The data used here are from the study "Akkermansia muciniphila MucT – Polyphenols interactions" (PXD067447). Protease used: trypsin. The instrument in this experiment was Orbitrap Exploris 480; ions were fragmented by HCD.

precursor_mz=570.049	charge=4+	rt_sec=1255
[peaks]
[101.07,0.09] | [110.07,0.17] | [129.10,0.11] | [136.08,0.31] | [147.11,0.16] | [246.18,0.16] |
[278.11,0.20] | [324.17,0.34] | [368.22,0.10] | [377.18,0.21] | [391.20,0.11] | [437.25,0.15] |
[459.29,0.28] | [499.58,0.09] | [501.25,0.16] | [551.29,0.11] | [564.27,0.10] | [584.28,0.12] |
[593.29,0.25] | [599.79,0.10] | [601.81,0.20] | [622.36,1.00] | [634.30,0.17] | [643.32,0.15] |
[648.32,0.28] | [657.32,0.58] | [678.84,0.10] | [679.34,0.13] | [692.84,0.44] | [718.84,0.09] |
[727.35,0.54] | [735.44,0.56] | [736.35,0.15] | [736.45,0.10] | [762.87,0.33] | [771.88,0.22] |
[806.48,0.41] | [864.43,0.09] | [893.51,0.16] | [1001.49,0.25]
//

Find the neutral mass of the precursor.
It comes to 2276.167 Da, via (m/z − 1.00728) × 4.

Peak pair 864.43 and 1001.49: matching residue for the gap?
The interval measures 137.06 and matches histidine (H), residue mass 137.06.

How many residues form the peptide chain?
Its length is 21 residues.

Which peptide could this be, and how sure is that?
SVHINQQGHPSQASALYNVVK (almost certain, 99%)

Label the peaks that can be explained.
y(5): 622.36
b(12)^2: 657.32
y(6): 735.44
b(14)-H2O^2: 727.35
b(13)^2: 692.84
y(7): 806.48
b(3): 324.17
b(15)-H2O^2: 762.87
Y immonium: 136.08
y(4): 459.29
b(12)-H2O^2: 648.32
b(9): 1001.49
b(11)^2: 593.29
b(15)^2: 771.88
YNV internal: 377.18
YN internal: 278.11
H immonium: 110.07
y(8): 893.51
b(9)^2: 501.25
y(1): 147.11
y(2): 246.18
b(4): 437.25
b(14)^2: 736.35
b(11)-H2O^2: 584.28
b(5): 551.29
y(1)-H2O: 129.10
LYN internal: 391.20
y(6)^2: 368.22
Q immonium: 101.07
b(8): 864.43

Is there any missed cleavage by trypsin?
Missed sites: 0.

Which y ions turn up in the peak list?
y1, y2, y4, y5, y6, y7 and y8.